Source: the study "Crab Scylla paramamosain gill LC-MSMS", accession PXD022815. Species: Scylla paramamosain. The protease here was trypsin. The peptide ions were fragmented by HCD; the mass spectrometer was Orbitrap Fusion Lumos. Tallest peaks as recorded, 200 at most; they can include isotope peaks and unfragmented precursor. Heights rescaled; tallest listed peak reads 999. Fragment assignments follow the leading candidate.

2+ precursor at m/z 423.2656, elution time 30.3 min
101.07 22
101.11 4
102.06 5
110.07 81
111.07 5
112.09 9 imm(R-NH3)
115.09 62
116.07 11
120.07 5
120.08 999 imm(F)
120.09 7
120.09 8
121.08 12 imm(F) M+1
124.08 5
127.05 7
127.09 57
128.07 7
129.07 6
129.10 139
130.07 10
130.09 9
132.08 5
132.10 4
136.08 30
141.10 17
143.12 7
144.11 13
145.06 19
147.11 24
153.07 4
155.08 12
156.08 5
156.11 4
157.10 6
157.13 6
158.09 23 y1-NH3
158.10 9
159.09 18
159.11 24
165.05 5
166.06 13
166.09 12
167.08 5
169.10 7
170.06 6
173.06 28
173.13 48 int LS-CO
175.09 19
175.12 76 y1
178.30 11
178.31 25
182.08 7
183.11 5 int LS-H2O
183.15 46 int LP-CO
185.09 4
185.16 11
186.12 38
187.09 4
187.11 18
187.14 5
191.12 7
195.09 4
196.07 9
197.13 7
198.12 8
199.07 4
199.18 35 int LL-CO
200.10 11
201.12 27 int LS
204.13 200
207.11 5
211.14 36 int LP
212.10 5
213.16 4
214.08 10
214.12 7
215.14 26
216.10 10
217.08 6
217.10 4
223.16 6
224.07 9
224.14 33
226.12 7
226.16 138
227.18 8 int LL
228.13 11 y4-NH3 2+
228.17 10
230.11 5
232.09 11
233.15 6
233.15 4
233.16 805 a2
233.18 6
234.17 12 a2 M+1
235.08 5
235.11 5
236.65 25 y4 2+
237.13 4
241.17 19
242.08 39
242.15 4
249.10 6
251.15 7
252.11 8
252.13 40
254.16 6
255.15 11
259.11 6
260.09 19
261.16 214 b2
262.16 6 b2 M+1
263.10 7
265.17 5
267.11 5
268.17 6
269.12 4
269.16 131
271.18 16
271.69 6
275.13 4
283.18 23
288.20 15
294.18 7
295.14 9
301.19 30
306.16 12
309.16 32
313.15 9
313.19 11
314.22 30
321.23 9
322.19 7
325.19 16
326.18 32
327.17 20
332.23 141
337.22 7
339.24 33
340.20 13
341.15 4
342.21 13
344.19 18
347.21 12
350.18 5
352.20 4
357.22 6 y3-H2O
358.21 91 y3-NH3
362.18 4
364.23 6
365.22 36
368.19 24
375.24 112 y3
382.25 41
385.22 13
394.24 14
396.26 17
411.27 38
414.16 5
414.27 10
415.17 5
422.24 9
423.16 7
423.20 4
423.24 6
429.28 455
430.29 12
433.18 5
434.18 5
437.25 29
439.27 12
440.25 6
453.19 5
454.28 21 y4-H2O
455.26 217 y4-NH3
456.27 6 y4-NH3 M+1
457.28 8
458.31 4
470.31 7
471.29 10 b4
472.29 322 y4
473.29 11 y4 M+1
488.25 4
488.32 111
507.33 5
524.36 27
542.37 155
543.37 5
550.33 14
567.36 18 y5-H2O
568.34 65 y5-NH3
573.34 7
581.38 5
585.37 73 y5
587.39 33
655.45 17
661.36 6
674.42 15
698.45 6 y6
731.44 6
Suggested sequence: FLLPLSR - leaning
Probable second peptide in the scan: DGSVISIR/2 at m/z 423.74, with 173.06 is b2 | 260.09 is b3 | 288.20 is y2 | 488.32 is y4 | 587.39 is y5 | 674.42 is y6 | 731.44 is y7